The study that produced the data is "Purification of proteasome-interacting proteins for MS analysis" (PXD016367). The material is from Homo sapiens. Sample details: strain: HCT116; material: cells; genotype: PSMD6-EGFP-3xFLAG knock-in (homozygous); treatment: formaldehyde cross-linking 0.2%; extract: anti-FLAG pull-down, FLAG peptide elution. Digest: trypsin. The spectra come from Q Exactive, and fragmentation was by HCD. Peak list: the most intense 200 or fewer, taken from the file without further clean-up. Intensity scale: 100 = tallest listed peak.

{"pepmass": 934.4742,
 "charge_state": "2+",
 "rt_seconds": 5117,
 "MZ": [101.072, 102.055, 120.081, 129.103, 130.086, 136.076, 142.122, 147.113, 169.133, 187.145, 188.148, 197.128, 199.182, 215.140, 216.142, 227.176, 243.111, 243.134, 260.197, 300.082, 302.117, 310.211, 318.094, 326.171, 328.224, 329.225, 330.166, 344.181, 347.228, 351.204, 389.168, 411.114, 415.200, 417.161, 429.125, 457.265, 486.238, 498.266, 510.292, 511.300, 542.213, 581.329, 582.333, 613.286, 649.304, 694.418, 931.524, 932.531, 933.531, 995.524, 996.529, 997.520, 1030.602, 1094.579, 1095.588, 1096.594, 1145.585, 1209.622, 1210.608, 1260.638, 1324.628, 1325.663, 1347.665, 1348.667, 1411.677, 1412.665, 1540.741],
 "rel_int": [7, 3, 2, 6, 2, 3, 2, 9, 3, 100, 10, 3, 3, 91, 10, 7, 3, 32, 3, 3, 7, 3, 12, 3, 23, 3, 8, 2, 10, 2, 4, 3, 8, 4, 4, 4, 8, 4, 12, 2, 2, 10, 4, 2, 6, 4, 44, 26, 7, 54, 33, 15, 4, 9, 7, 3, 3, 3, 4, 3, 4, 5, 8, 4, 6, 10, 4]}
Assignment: TILESN(deam)DVPGM(ox)LAYSLK
Chance of being right: 0.75
Lower-ranked matches: TILESN(deam)DVP(ox)GMLAYSLK [0.25]
Too few site-determining ions to place the modification firmly.
From protein: 26S proteasome non-ATPase regulatory subunit 1 (PSMD1, Q99460) | Protein positions: 166-182
Assignments for the leading candidate: 102.06 -> imm. E, 129.10 -> y1-18, 130.09 -> y1-17, 136.08 -> imm. Y, 147.11 -> y1, 187.15 -> a2, 188.15 -> a2 iso1, 197.13 -> b2-18, 199.18 -> int(IL-28), 215.14 -> b2, 216.14 -> b2 iso1, 227.18 -> int(IL), 243.13 -> int(LE), 260.20 -> y2, 300.08 -> int(SN(deam)D-18), 302.12 -> int(PGM(ox)), 310.21 -> b3-18, 318.09 -> int(SN(deam)D), 328.22 -> b3, 329.23 -> b3 iso1, 330.17 -> int(LES), 347.23 -> y3, 415.20 -> int(PGM(ox)L), 417.16 -> int(SN(deam)DV), 457.27 -> b4, 486.24 -> int(PGM(ox)LA), 498.27 -> y9^2, 510.29 -> y4, 511.30 -> y4 iso1, 581.33 -> y5, 582.33 -> y5 iso1, 649.30 -> int(PGM(ox)LAY), 694.42 -> y6, 931.52 -> y9-64, 932.53 -> y9-64 iso1, 933.53 -> y9-64 iso2, 995.52 -> y9, 996.53 -> y9 iso1, 1209.62 -> y11, 1411.68 -> y13